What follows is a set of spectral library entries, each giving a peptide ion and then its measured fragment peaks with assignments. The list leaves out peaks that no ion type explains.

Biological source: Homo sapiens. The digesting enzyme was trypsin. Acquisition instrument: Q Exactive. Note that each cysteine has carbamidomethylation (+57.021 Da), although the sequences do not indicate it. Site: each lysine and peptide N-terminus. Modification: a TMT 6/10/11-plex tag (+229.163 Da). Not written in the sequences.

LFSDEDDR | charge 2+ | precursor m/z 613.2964
102.055 4 imm(E)
112.086 7 imm(R-NH3)
120.081 6 imm(F)
158.090 13 y1-NH3
175.118 73 y1
230.169 43 tag ion
273.118 6 y2-NH3
290.144 100 y2
315.258 15 a1
343.253 24 b1
405.170 7 y3
462.328 4 a2
490.320 12 b2
534.213 22 y4
692.378 38 b4
821.416 9 b5
883.337 16 y7
936.447 59 b6
1051.467 22 b7
Assignment confidence: very high, 99%